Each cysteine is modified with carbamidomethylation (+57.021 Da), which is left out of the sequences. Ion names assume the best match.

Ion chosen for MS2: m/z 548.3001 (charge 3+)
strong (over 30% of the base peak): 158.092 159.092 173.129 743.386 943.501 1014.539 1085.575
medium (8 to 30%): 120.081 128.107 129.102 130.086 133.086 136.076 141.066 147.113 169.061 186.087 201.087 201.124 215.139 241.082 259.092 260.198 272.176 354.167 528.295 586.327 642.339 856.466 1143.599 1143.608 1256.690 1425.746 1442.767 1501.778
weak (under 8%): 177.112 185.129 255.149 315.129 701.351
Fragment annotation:
m/z 147.113: y1 +K
m/z 260.198: y2 +I
m/z 586.327: y4 +YY
m/z 701.351: y5 +D
m/z 1143.608: y9
m/z 1256.690: y10 +L
m/z 1442.767: y11 +W
m/z 201.124: b2 +SI
m/z 129.102: y1-H2O
m/z 130.086: y1-NH3
m/z 1425.746: y11-NH3
m/z 173.129: a2
m/z 136.076: immonium Y
m/z 159.092: immonium W
Matches:
- SIWLTNVKDYYIK [almost certain]
Modified residues: none | Molecular formula: C79H119N17O21 | Monoisotopic mass: 1641.8766 Da | Mass error: +1.1 ppm | Bonds covered: 7 of 12 | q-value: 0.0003 | Source protein: Uncharacterized protein (NEMVEDRAFT_v1g239742, A7RPB9) | Position in protein: 16-28 | Neutral mass: 1641.878 Da

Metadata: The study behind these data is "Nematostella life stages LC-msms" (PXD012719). The sample is from Nematostella vectensis. The digestion used trypsin. The spectra were recorded on Q Exactive. Charge deconvolution was applied to those fragments whose charge was readable.